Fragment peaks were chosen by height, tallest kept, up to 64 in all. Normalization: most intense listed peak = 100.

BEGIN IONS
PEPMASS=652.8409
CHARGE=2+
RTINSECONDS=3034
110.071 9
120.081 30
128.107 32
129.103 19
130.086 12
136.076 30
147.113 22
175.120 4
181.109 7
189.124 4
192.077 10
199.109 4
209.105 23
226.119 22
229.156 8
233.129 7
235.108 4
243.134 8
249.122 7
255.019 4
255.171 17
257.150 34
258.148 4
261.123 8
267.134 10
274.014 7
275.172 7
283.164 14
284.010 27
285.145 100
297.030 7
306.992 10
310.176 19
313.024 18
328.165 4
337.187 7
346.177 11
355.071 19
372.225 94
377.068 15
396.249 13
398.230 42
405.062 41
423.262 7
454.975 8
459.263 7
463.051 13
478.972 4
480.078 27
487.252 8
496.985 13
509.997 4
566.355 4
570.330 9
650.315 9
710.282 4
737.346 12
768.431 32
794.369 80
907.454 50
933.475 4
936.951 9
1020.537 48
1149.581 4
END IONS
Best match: [+42.0106]-IELLGSYDPQK - secure, 99%
Modifications: acetylation on the N-terminus; Chemical formula: C59H93N13O20; Theoretical neutral mass: 1303.6660 Da; Mass error: +1.0 ppm; Intensity explained: 56%; Backbone bonds with an ion: 10 of 10; Source protein: Low molecular weight phosphotyrosine protein phosphatase (ACP1, P24666); Position in protein: 114-124; Taxon: Homo sapiens; Precursor neutral mass: 1303.667 Da; Stretches of unproven order: none
Identified fragments: y1 +K = 147.11, y2 +Q = 275.17, y3 +P = 372.23, y4 +D = 487.25, y5 +Y = 650.32, y6 +S = 737.35, y7 +G = 794.37, y8 +L = 907.45, y9 +L = 1020.54, y10 +E = 1149.58, b2 +[+42.0106]-IE = 285.15, b3 +L = 398.23, y1-H2O = 129.10, y1-NH3 = 130.09, y2-NH3 = 258.15, b2-H2O = 267.13, a1 = 128.11, a2 = 257.15, int PQ = 226.12, int EL = 243.13, imm(Y) = 136.08

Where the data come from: This sample is of Homo sapiens origin. The digest was prepared with trypsin. MS/MS fragmentation: HCD.